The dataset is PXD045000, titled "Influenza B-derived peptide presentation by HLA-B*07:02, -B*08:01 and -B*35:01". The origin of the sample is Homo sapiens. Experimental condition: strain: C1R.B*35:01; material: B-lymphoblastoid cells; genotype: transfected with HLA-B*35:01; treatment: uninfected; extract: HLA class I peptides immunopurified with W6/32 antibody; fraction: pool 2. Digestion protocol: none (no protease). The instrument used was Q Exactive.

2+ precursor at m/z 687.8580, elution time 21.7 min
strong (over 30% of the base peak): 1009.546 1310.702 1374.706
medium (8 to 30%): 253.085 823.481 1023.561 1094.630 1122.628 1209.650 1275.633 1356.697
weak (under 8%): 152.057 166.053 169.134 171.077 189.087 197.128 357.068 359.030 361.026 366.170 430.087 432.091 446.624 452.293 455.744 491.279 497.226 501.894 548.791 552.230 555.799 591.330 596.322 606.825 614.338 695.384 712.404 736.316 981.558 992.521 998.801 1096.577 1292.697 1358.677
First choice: VPVRNEKGEISM[Oxidation] 99%
Mods: oxidation on M12
Chemical formula: C57H99N17O20S
Precursor error: +3.0 ppm
Intensity explained: 69%
Backbone bonds with an ion: 8 of 11
Order not shown by the fragments: V3-R4, N5-E6, G8-E9
Fragment ions: 166.053 [y1]; 169.134 [a2]; 189.087 [y2-CH4SO]; 197.128 [b2]; 253.085 [y2]; 366.170 [y3]; 452.293 [b4]; 552.230 [y5]; 596.322 [b11-H2O++]; 695.384 [b6]; 823.481 [b7]; 992.521 [b9-NH3]; 1009.546 [b9]; 1094.630 [a10]; 1122.628 [b10]; 1209.650 [b11]; 1275.633 [y11]; 1374.706 [prec]